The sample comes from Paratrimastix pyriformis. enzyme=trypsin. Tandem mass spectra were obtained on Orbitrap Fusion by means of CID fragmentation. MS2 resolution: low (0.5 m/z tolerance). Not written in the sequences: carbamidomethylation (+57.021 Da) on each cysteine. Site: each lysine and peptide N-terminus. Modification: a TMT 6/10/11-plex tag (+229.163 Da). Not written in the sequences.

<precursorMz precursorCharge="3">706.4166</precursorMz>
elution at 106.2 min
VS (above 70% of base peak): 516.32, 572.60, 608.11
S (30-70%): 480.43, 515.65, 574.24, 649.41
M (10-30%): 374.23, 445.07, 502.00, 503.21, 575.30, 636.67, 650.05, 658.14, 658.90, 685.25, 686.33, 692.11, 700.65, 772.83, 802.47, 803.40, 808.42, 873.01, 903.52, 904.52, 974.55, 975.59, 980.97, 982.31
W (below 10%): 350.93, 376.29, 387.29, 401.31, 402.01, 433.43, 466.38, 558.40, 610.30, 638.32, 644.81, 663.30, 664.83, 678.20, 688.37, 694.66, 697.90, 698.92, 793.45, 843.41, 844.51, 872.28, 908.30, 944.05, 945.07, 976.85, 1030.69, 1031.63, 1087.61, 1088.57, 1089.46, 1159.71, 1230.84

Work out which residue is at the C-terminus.
Arginine (R).

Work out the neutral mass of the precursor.
It is 2116.228 Da, since (m/z − 1.00728) × 3 gives that value.

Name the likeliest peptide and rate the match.
1. KLTSAAIATVEAEAAGR, probability 0.99

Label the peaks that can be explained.
y4 374.23, y6 574.24, y8 802.47, y9 903.52, y10 974.55, y11 1087.61, y14 2+ 658.90, b2 2+ 350.93, b3 2+ 401.31, b4 2+ 445.07, b5 2+ 480.43, b6 1030.69, b6 2+ 516.32, b7 2+ 572.60, b8 2+ 608.11, b11 2+ 772.83, b12 2+ 808.42, b13 2+ 873.01, b14 2+ 908.30, b9-H2O 2+ 649.41, y6 isotope 575.30, b6 isotope 1031.63

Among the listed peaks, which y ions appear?
y4, y6, y8, y9, y10, y11 and y14.

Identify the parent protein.
Uncharacterized protein (PAPYR_3144, A0ABQ8UMX9), residues 37 to 53.

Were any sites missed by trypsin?
The missed-cleavage count is 1, with no cut after K1.

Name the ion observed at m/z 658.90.
The signal at m/z 658.90 is annotated y14 2+: the last 14 residues (SAAIATVEAEAAGR), charge 2+.